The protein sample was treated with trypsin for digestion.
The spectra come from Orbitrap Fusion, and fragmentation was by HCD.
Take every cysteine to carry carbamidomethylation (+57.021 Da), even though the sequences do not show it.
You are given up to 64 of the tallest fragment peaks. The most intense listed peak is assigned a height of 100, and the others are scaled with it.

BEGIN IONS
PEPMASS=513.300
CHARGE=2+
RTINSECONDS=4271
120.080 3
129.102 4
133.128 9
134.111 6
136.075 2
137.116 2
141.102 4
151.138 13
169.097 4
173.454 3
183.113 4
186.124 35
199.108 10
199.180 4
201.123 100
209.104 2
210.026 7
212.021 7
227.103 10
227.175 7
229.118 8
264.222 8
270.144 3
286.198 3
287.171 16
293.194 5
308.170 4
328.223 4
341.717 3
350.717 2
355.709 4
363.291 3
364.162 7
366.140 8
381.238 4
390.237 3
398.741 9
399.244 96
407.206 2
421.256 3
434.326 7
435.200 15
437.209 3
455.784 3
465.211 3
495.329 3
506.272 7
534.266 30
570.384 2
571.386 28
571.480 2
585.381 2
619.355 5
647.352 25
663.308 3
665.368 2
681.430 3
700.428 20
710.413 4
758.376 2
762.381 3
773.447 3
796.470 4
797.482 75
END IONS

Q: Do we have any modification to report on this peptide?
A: Yes. Reportable: a SILAC label on K9.

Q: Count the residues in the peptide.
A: 9 residues.

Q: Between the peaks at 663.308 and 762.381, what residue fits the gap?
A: Difference 99.073, in line with valine (V) (residue mass 99.068).

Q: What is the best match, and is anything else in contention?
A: DLPEHAVLK[+4.0251] (confident)

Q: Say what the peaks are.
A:
133.128  y1-H2O
134.111  y1-NH3
151.138  y1
199.108  internal PE-CO
201.123  a2
209.104  internal HA
227.103  internal PE
229.118  b2
264.222  y2
286.198  y5 2+
308.170  internal HAV
350.717  y6 2+
363.291  y3
364.162  internal PEH
390.237  y7-H2O 2+
399.244  y7 2+
421.256  internal HAVL
434.326  y4
435.200  internal PEHA
455.784  y8 2+
534.266  internal PEHAV
571.386  y5
647.352  internal PEHAVL
663.308  b6
700.428  y6
762.381  b7
797.482  y7